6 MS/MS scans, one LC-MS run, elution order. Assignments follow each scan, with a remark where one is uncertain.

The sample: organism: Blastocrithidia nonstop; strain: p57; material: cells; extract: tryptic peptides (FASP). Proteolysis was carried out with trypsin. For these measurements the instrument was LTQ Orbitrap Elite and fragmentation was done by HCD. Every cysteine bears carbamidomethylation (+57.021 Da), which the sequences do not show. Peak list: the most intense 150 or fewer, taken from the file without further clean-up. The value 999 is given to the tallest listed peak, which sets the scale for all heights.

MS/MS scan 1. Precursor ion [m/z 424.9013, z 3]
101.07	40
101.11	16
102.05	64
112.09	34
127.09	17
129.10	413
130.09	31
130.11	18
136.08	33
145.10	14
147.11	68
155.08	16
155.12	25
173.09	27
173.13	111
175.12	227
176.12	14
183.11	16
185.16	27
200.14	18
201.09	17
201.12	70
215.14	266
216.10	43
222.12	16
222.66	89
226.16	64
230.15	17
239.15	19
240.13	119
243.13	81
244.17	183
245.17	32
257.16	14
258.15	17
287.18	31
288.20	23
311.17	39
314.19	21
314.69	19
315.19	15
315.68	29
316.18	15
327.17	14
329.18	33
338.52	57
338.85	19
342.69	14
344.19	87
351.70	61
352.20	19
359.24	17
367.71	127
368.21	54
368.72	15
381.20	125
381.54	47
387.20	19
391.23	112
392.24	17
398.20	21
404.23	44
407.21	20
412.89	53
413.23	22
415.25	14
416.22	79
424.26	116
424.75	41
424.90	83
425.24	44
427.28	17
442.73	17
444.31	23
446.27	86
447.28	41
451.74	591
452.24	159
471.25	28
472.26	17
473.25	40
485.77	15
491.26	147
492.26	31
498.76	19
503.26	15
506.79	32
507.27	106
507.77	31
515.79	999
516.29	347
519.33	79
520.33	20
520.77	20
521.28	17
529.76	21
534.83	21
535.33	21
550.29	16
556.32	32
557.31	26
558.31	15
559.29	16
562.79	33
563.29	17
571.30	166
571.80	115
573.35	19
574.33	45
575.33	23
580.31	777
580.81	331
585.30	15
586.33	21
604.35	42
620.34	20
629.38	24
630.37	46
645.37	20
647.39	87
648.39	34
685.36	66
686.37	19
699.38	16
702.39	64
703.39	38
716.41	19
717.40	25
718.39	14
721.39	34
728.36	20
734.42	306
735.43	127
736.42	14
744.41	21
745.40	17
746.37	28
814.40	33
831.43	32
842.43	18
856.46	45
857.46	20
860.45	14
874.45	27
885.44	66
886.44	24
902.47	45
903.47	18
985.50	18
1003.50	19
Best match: TKSPGPGAQSALR picked at isotope +3
Est. probability: 90%
Next best: nothing close
Monoisotopic mass: 1268.6837 Da
Share of listed intensity explained: 10%
Bonds covered: 9 of 12
Precursor neutral mass: 1271.682 Da (M+3 peak)
Ions assigned: 101.07: imm Q | 101.11: imm K | 112.09: imm R-NH3 | 175.12: y1 | 176.12: y1 isotope | 230.15: b2 | 288.20: y2 | 342.69: y7-H2O 2+ | 351.70: y7 2+ | 352.20: y7 2+ isotope | 359.24: y3 | 446.27: y4 | 447.28: y4 isotope | 471.25: b5 | 472.26: b5 isotope | 550.29: b6-H2O | 556.32: y5-H2O | 557.31: y5-NH3 | 558.31: y5-NH3 isotope | 574.33: y5 | 575.33: y5 isotope | 645.37: y6 | 685.36: y7-NH3 | 686.37: y7-NH3 isotope | 702.39: y7 | 703.39: y7 isotope

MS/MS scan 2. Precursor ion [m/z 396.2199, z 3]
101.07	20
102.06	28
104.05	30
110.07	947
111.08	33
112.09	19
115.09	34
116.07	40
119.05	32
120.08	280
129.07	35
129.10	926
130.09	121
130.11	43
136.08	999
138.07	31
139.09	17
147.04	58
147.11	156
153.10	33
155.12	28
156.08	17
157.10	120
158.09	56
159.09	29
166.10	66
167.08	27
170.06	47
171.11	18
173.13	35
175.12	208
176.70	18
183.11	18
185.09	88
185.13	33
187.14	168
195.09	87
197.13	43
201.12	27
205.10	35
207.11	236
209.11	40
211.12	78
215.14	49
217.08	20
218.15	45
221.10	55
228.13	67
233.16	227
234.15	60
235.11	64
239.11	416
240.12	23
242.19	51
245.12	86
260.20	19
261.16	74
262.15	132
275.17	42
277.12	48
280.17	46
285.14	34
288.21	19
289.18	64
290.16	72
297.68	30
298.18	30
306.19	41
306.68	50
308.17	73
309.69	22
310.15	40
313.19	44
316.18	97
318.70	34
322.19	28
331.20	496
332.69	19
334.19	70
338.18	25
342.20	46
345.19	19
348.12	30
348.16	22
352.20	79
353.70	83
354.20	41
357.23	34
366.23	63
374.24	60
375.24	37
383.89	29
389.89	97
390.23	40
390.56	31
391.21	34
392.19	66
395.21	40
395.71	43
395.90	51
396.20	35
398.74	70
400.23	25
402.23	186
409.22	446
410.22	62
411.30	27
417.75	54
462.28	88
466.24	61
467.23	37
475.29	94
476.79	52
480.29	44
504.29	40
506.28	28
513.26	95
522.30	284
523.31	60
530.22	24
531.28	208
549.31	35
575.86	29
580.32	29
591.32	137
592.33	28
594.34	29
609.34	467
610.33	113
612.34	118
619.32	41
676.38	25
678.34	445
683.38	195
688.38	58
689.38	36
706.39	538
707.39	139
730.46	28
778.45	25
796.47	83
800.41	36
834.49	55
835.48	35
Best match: YAGVIAHTVGAK
Est. probability: 90%
Next best: nothing close
Monoisotopic mass: 1185.6506 Da
Precursor mass error: -10.7 ppm
Share of listed intensity explained: 38%
Bonds covered: 9 of 11
Precursor neutral mass: 1185.638 Da
Ions assigned: 110.07: imm H | 111.08: imm H isotope | 129.10: y1-H2O | 130.09: y1-NH3 | 130.11: y1-H2O isotope | 136.08: imm Y | 147.11: y1 | 201.12: y2-NH3 | 207.11: a2 | 218.15: y2 | 228.13: internal-AGV | 235.11: b2 | 275.17: y3 | 297.68: y6-H2O 2+ | 306.68: y6 2+ | 310.15: internal-AHT | 322.19: internal-IAH | 338.18: internal-HTV | 342.20: y7 2+ | 374.24: y4 | 395.21: internal-HTVG | 398.74: y8 2+ | 409.22: internal-AHTV | 410.22: internal-AHTV isotope | 475.29: y5 | 476.79: y10 2+ | 504.29: b5 | 594.34: y6-H2O | 612.34: y6 | 683.38: y7 | 778.45: y8-H2O | 796.47: y8

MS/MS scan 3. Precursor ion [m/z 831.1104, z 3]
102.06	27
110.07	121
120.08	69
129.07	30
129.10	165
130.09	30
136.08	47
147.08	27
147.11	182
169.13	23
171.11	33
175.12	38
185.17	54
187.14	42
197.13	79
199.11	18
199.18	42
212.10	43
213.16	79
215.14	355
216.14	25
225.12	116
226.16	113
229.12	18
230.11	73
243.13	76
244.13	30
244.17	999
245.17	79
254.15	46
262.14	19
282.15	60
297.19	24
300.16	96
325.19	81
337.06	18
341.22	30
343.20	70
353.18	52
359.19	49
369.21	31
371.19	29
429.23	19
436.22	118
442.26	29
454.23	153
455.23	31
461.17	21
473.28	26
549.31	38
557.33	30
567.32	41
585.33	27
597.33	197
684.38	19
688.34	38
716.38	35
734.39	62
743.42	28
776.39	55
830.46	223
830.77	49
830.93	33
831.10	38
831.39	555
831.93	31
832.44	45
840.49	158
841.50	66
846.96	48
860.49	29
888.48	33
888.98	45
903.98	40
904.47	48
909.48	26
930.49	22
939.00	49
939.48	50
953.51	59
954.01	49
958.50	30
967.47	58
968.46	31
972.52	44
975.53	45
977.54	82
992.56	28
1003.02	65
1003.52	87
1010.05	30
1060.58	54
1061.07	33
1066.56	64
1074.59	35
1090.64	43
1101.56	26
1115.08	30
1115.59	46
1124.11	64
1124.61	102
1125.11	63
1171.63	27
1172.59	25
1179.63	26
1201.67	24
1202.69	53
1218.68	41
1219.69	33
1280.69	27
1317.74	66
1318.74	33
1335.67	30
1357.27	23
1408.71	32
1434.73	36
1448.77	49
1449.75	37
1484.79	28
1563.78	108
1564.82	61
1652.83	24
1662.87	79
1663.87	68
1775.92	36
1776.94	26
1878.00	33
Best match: EIGATLVDMDKVQLHPTGLIDPK picked at isotope +1
Est. probability: 99%
Next best: nothing close
Monoisotopic mass: 2489.3200 Da
Share of listed intensity explained: 56%
Bonds covered: 15 of 22
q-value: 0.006
Precursor neutral mass: 2490.309 Da (M+1 peak)
Ions assigned: 102.06: a1 | 110.07: imm H | 129.07: internal-GA | 129.10: y1-H2O | 130.09: y1-NH3 | 147.11: y1 | 171.11: internal-IG | 185.17: internal-LV-CO | 199.11: internal-PT | 212.10: internal-GAT-H2O | 213.16: internal-LV | 215.14: a2 | 216.14: a2 isotope | 225.12: b2-H2O | 226.16: y2-H2O | 229.12: internal-ID | 230.11: internal-GAT | 243.13: b2 | 244.13: internal-DK | 244.17: y2 | 245.17: y2 isotope | 282.15: b3-H2O | 300.16: b3 | 341.22: internal-VQL | 343.20: a4 | 353.18: b4-H2O | 359.19: y3 | 369.21: internal-PTGL | 371.19: b4 | 429.23: internal-TLVD | 454.23: b5-H2O | 455.23: b5-H2O isotope | 461.17: internal-VDMD | 557.33: a6 | 567.32: b6-H2O | 585.33: b6 | 597.33: internal-PTGLID | 684.38: b7 | 743.42: y7 | 840.49: y8 | 903.98: y16 2+ | 953.51: y17 2+ | 954.01: y17 2+ isotope | 977.54: y9 | 1010.05: b19 2+ | 1060.58: y19 2+ | 1066.56: b20 2+ | 1090.64: y10 | 1115.08: b21-H2O 2+ | 1115.59: b21-NH3 2+ | 1124.11: b21 2+ | 1124.61: y21 2+ | 1125.11: y21 2+ isotope | 1201.67: y11-NH3 | 1218.68: y11 | 1219.69: y11 isotope | 1317.74: y12 | 1318.74: y12 isotope

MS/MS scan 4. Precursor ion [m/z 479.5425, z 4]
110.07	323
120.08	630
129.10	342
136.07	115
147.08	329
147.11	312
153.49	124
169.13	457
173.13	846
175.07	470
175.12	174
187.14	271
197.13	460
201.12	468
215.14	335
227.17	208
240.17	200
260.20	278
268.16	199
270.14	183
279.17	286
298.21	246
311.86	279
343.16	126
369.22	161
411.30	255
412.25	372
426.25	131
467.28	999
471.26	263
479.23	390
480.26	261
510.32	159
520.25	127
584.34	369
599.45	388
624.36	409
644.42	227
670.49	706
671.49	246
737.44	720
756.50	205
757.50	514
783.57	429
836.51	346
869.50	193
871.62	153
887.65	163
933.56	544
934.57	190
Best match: KIN(+0.98)NIATLLPVLNHVVR
Est. probability: 50%
Next best: KINN(+0.98)IATLLPVLNHVVR (50%)
Precursor neutral mass: 1914.141 Da
Ions assigned for the first candidate: 110.07: imm H | 175.12: y1 | 311.86: y8 3+ | 343.16: internal-IN(+0.98)N | 369.22: y6 2+ | 426.25: b8-H2O 2+ | 467.28: y8 2+ | 471.26: b4 | 510.32: y4 | 584.34: b5 | 624.36: y5 | 737.44: y6 | 836.51: y7 | 869.50: b8 | 933.56: y8

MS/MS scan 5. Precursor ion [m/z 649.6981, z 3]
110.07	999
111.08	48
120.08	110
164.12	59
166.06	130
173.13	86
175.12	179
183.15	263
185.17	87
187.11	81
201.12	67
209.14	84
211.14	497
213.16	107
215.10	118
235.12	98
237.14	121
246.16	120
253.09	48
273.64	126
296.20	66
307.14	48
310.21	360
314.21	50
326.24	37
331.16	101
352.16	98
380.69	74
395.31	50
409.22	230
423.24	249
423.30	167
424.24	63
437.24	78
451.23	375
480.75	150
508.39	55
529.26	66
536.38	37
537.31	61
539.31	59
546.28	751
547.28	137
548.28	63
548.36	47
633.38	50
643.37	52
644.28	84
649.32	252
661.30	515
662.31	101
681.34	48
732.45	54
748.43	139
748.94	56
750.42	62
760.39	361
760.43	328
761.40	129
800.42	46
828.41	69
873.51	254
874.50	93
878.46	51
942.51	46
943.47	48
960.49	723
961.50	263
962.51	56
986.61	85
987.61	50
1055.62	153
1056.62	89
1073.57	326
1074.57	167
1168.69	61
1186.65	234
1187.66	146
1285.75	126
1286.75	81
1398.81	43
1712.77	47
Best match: VDVHPLVLLSLVDHYAR picked at isotope +1
Est. probability: 99%
Next best: nothing close
Monoisotopic mass: 1945.0785 Da
Share of listed intensity explained: 85%
Bonds covered: 14 of 16
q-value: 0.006
Precursor neutral mass: 1946.072 Da (M+1 peak)
Ions assigned: 110.07: imm H | 111.08: imm H isotope | 173.13: internal-LS-CO | 175.12: y1 | 183.15: internal-PL-CO | 185.17: internal-LV-CO | 187.11: a2 | 201.12: internal-LS | 209.14: internal-VH-CO | 211.14: internal-PL | 213.16: internal-LV | 215.10: b2 | 235.12: internal-HP | 237.14: internal-VH | 246.16: y2 | 253.09: internal-DH | 273.64: y4 2+ | 310.21: internal-PLV | 331.16: y5 2+ | 352.16: internal-DVH | 380.69: y6 2+ | 409.22: y3 | 423.24: a4 | 423.30: internal-PLVL | 424.24: a4 isotope | 437.24: y7 2+ | 451.23: b4 | 480.75: y8 2+ | 529.26: y4-NH3 | 536.38: internal-PLVLL | 546.28: y4 | 547.28: y4 isotope | 643.37: y11 2+ | 644.28: y5-NH3 | 661.30: y5 | 748.43: y13 2+ | 760.39: y6 | 760.43: b7 | 873.51: b8 | 874.50: b8 isotope | 943.47: y8-NH3 | 960.49: y8 | 961.50: y8 isotope | 962.51: y8 2nd isotope | 986.61: b9 | 987.61: b9 isotope | 1055.62: b10-H2O | 1056.62: b10-H2O isotope | 1073.57: y9 | 1074.57: y9 isotope | 1168.69: b11-H2O | 1186.65: y10 | 1187.66: y10 isotope | 1285.75: y11 | 1286.75: y11 isotope | 1398.81: y12

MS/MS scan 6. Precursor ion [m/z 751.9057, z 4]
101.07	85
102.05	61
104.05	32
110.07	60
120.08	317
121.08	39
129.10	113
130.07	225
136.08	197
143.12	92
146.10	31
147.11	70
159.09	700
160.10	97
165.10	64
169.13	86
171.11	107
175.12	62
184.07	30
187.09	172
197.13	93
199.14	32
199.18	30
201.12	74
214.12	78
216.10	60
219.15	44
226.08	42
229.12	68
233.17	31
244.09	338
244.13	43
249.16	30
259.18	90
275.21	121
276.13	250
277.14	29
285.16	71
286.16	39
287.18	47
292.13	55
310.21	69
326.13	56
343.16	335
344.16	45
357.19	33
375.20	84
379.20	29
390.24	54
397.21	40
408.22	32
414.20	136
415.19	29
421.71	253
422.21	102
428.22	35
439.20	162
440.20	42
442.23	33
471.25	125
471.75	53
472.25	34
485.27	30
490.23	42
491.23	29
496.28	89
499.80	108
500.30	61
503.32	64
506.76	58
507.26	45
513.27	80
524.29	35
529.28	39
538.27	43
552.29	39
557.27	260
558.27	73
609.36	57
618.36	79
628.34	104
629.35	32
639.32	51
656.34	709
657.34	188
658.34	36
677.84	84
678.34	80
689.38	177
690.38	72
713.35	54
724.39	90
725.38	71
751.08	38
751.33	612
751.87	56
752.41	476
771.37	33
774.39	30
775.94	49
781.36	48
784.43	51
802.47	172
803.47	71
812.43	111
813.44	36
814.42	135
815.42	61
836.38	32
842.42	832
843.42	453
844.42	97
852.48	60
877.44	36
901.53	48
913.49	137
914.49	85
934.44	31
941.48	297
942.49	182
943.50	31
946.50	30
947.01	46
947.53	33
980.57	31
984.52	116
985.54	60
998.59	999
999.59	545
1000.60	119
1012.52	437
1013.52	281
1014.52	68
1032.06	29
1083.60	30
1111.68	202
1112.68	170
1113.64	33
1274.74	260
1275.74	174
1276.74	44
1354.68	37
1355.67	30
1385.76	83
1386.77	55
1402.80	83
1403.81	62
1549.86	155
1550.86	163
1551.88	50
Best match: DRGVEVWVAVNEVFQYLPVIADIDKK picked at isotope +2
Est. probability: 98%
Next best: nothing close
Monoisotopic mass: 3001.5913 Da
Share of listed intensity explained: 78%
Bonds covered: 20 of 25
Precursor neutral mass: 3003.594 Da (M+2 peak)
Ions assigned: 101.07: imm Q | 102.05: imm E | 120.08: imm F | 121.08: imm F isotope | 129.10: y1-H2O | 136.08: imm Y | 143.12: internal-VA-CO | 147.11: y1 | 159.09: imm W | 160.10: imm W isotope | 169.13: internal-PV-CO | 171.11: internal-VA | 197.13: internal-PV | 201.12: internal-VE-CO | 214.12: internal-VN | 216.10: internal-NE-CO | 226.08: internal-NE-H2O | 229.12: internal-VE | 244.09: internal-NE | 244.13: internal-DK | 275.21: y2 | 276.13: internal-FQ | 277.14: internal-FQ isotope | 285.16: internal-AVN | 286.16: internal-VW | 292.13: internal-QY | 310.21: internal-LPV | 343.16: internal-VNE | 344.16: internal-VNE isotope | 375.20: internal-VFQ | 390.24: y3 | 414.20: internal-AVNE | 421.71: b7 2+ | 422.21: b7 2+ isotope | 428.22: b4 | 439.20: internal-FQY | 440.20: internal-FQY isotope | 442.23: internal-VNEV | 471.25: b8 2+ | 471.75: b8 2+ isotope | 472.25: b8 2+ 2nd isotope | 490.23: internal-NEVF | 491.23: internal-NEVF isotope | 499.80: y9 2+ | 500.30: y9 2+ isotope | 503.32: y4 | 506.76: b9 2+ | 507.26: b9 2+ isotope | 529.28: a5 | 538.27: internal-VFQY | 557.27: b5 | 558.27: b5 isotope | 609.36: internal-PVIADI | 628.34: a6 | 629.35: a6 isotope | 639.32: b6-NH3 | 656.34: b6 | 657.34: b6 isotope | 658.34: b6 2nd isotope | 677.84: b12 2+ | 689.38: y6 | 690.38: y6 isotope | 802.47: y7 | 803.47: y7 isotope | 814.42: a7 | 842.42: b7 | 843.42: b7 isotope | 844.42: b7 2nd isotope | 901.53: y8 | 913.49: a8 | 914.49: a8 isotope | 941.48: b8 | 942.49: b8 isotope | 943.50: b8 2nd isotope | 946.50: y16 2+ | 947.01: y16 2+ isotope | 980.57: y9-H2O | 998.59: y9 | 999.59: y9 isotope | 1000.60: y9 2nd isotope | 1012.52: b9 | 1013.52: b9 isotope | 1014.52: b9 2nd isotope | 1111.68: y10 | 1112.68: y10 isotope | 1274.74: y11 | 1275.74: y11 isotope | 1276.74: y11 2nd isotope | 1354.68: b12 | 1355.67: b12 isotope | 1385.76: y12-NH3 | 1386.77: y12-NH3 isotope | 1402.80: y12 | 1403.81: y12 isotope | 1549.86: y13 | 1550.86: y13 isotope